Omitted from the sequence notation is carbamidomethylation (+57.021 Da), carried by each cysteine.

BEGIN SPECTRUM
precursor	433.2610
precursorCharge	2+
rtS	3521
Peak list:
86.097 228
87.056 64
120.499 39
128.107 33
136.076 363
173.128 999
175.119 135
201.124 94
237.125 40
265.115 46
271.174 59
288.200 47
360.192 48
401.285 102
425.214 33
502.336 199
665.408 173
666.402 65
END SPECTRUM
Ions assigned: {"y1": 175.119, "y2": 288.200, "y3": 401.285, "y4": 502.336, "y5": 665.408, "b2": 201.124, "y2-NH3": 271.174, "a2": 173.128, "immonium L/I": 86.097, "immonium Y": 136.076}
Candidate: SLYTIIR
Confidence: 99%
Chemical formula: C40H68N10O11
Explained intensity: 87%
Cleavages seen: 5 of 6
Measured neutral mass: 864.507 Da
Residues whose order the peaks leave open: S1-L2

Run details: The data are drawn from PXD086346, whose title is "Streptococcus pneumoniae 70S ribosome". Species of origin: Streptococcus pneumoniae TIGR4. The proteins were cleaved with trypsin. The spectra were recorded on Q Exactive HF.